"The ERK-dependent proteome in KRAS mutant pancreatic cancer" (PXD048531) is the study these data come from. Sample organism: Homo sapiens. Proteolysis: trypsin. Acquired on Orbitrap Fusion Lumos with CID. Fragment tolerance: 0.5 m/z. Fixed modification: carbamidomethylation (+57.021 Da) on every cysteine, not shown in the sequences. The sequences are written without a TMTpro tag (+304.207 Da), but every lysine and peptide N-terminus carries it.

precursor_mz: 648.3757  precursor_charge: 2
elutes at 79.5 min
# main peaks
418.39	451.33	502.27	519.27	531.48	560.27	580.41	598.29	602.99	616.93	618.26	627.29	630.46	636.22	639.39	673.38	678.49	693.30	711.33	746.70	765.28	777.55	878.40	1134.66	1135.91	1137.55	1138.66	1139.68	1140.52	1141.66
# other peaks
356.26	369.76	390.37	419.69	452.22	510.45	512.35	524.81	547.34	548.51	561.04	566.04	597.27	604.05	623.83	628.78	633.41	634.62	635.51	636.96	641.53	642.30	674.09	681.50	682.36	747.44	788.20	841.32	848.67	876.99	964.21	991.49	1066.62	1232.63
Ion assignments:
519.27  y4
618.26  y5
765.28  y6
878.40  y7
418.39  b1
531.48  b2
678.49  b3
777.55  b4
747.44  y6-18
390.37  a1
639.39  p-18^2
Hits: {"LLFVPCSR": "95%"}
Mods: only the fixed ones | Molecular formula: C53[13C]7H99N13[15N]2O14S | Bonds covered: 4 of 7 | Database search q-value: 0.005 | From protein: N-acetylgalactosaminyltransferase 7 (GALNT7, Q86SF2) | Residues: 430-437 | Organism: Homo sapiens | Observed mass: 1294.737 Da